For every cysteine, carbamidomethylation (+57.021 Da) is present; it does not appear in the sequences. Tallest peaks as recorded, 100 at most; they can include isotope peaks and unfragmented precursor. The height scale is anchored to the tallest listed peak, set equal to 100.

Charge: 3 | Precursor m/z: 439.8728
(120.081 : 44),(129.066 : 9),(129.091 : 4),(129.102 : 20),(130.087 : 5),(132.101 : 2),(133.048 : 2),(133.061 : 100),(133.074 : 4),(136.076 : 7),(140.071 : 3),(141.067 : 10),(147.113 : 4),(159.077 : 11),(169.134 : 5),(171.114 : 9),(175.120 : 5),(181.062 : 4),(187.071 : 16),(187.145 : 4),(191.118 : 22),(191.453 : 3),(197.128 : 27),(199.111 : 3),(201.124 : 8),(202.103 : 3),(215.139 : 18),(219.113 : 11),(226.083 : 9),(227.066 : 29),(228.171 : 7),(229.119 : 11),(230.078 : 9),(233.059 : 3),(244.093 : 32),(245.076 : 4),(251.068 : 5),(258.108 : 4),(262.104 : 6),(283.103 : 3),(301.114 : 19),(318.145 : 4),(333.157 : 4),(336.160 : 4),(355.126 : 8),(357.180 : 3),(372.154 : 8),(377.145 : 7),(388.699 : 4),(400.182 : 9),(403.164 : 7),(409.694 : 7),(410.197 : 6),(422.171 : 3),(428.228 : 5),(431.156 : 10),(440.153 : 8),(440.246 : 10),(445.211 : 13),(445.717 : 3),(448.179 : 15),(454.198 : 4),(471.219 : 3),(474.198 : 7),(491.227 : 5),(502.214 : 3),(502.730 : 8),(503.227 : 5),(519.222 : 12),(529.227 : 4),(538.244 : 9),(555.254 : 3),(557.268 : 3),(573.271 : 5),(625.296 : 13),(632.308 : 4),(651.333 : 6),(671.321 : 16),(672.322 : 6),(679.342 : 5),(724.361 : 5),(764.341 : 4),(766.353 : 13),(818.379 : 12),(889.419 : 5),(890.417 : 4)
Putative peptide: EIADAFNEHGSK (99%)
Mods: none | Precursor mass error: -2.4 ppm | Intensity explained: 25% | Cleavages seen: 8 of 11 | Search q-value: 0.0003 | Observed mass: 1316.597 Da
Peak assignments: immonium F (120.081), y_1-H2O (129.102), y_1-NH3 (130.087), y_1 (147.113), a_2 (215.139), int(ADA) (258.108), int(AFN) (333.157), y_6^2 (336.160), y_7^2 (409.694), y_7^2+i (410.197), y_4 (428.228), y_8^2 (445.211), y_8^2+i (445.717), y_9^2 (502.730), y_9^2+i (503.227), y_10^2 (538.244), y_5 (557.268), y_6 (671.321), y_6+i (672.322), y_7 (818.379), y_8 (889.419), y_8+i (890.417)

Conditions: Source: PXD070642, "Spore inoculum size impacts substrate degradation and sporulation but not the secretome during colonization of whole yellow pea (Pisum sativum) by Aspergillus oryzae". Species in the dataset: Lathyrus oleraceus and Aspergillus oryzae RIB40. Sample conditions: material: aqueous extract of colonized pea; time: 7 days; medium: whole yellow pea (solid-state fermentation). Cleavage enzyme: trypsin. Acquisition instrument: Orbitrap Exploris 480.